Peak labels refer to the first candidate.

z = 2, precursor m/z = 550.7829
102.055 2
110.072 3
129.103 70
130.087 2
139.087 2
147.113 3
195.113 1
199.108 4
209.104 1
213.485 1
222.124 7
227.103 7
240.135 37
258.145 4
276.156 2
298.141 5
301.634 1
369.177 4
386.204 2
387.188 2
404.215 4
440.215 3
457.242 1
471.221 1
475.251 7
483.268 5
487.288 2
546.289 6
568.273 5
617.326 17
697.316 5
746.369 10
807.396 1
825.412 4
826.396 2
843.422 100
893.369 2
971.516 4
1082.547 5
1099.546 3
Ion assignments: 147.113 y1 +K, 276.156 y2 +E, 404.215 y3 +Q, 475.251 y4 +A, 546.289 y5 +A, 617.326 y6 +A, 746.369 y7 +E, 843.422 y8 +P, 971.516 y9 +K, 258.145 b2 +EK, 825.412 b8, 129.103 y1-18, 130.087 y1-17, 386.204 y3-18, 387.188 y3-17, 457.242 y4-18, 826.396 y8-17, 240.135 b2-18, 807.396 b8-18, 102.055 a1, 199.108 internal PE-28, 227.103 internal PE, 298.141 internal PEA, 369.177 internal PEAA, 440.215 internal PEAAA, 568.273 internal PEAAAQ
What it could be:
1) EKPEAAAQEK (confidence 0.99)
Molecular formula: C46H77N13O18 | Calculated mass: 1099.5510 Da | Matched intensity: 89% | Cleavages seen: 9 of 9 | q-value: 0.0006 | Neutral mass: 1099.551 Da | Cleavage: one end was not made by the enzyme | Order taken from the database: none

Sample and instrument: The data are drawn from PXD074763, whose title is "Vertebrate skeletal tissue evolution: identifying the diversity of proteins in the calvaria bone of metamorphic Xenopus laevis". The material is from Xenopus laevis. Recorded for this sample: material: calvaria bone (frontoparietal); time: stage NF60 (metamorphic tadpole). Proteins were proteolysed with trypsin. The spectra were recorded on Q Exactive HF-X. Multiply charged fragments may be listed at their singly charged m/z, since the data were charge-deconvoluted.